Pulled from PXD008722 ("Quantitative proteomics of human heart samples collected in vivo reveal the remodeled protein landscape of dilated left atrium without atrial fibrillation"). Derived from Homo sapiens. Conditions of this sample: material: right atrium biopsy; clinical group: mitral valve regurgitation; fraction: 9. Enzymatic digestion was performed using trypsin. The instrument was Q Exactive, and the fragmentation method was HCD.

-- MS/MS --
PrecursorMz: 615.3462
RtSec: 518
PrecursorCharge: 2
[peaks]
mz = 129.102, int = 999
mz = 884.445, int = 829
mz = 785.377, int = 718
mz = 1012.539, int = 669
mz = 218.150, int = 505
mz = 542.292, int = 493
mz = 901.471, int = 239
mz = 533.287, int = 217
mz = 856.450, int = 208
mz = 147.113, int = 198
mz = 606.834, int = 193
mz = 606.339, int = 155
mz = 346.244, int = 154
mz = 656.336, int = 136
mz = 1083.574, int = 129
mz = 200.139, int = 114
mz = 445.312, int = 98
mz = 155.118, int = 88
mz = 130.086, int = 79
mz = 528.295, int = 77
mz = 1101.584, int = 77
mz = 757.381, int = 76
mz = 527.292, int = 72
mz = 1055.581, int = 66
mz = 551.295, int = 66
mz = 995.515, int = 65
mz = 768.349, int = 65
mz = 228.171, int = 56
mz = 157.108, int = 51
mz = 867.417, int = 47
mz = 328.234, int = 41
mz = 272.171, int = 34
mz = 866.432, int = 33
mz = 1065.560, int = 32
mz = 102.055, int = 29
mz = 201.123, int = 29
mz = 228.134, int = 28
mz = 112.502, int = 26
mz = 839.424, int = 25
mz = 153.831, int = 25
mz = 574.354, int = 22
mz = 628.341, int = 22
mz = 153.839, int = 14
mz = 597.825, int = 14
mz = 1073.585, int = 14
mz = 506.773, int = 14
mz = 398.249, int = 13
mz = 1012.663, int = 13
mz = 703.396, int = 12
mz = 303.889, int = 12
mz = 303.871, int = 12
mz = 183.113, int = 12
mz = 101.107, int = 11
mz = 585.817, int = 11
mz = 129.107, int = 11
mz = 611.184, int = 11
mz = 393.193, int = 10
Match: RQLEEEVKAK 0.99
Mods: none; Molecular formula: C52H92N16O18; Calculated mass: 1228.6776 Da; Matched intensity: 89%; Cleavages seen: 8 of 9; Source protein: Myosin-7 (MYH7, P12883); Location: 1317-1326; Observed mass: 1228.678 Da; Stretches of unproven order: Q2-L3
Fragment ions:
- 147.113: y1
- 218.150: y2
- 346.244: y3
- 445.312: y4
- 574.354: y5
- 703.396: y6
- 1073.585: y9
- 398.249: b3
- 527.292: b4
- 656.336: b5
- 785.377: b6
- 393.193: b6++
- 884.445: b7
- 1012.539: b8
- 506.773: b8++
- 1083.574: b9
- 542.292: b9++
- 129.102: y1-H2O
- 130.086: y1-NH3
- 200.139: y2-H2O
- 201.123: y2-NH3
- 328.234: y3-H2O
- 768.349: b6-NH3
- 866.432: b7-H2O
- 867.417: b7-NH3
- 995.515: b8-NH3
- 1065.560: b9-H2O
- 533.287: b9-H2O++
- 628.341: a5
- 757.381: a6
- 856.450: a7
- 1055.581: a9
- 606.339: p-H2O++
- 606.834: p-NH3++
- 228.171: VK internal
- 101.107: imm. K
- 102.055: imm. E